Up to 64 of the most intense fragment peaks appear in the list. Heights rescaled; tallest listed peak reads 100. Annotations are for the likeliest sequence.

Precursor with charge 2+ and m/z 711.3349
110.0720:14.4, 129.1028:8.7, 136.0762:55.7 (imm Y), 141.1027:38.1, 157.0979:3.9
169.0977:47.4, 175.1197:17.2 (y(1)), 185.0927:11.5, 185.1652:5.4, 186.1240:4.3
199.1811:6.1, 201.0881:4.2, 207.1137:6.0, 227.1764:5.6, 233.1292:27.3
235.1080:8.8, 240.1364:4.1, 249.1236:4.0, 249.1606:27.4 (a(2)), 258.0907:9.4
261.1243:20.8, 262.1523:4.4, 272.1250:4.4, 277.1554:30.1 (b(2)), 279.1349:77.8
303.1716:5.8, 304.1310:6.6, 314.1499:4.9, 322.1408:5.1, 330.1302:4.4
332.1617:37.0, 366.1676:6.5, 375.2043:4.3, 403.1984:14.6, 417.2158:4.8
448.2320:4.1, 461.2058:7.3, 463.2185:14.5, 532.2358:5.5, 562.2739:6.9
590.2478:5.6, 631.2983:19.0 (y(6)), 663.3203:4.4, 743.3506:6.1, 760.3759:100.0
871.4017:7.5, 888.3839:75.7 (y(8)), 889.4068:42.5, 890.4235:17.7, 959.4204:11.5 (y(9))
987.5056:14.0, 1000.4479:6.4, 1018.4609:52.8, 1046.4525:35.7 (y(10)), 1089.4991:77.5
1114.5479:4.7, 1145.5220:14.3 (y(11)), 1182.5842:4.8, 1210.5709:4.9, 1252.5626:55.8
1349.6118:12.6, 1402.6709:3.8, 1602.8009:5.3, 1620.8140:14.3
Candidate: YLVSAPC(cam)PAC(cam)AGR
Conf.: almost certain, 98%
PTMs: carbamidomethylation on C7 and carbamidomethylation on C10 | Elemental formula: C60H96N18O18S2 | Mass error: -2.7 ppm | Protein's organism: Streptomyces rimosus | Measured neutral mass: 1420.655 Da | Stretches of unproven order: Y1-L2, P6-C7, P8-G12
Probably co-isolated: APYAEEPTNWSR [z=2] - 169.0977 b(2), 262.1523 y(2), 332.1617 b(3), 403.1984 b(4), 448.2320 y(3), 562.2739 y(4), 663.3203 y(5), 760.3759 y(6), 1018.4609 y(8), 1089.4991 y(9), 1252.5626 y(10), 1349.6118 y(11)

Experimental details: Species of origin: Streptomyces rimosus subsp. rimosus. Sample conditions: material: cells. Proteolytic enzyme: trypsin. Recorded on Q Exactive HF. Processing: isotope clusters collapsed and converted to charge 1; other peaks left as measured.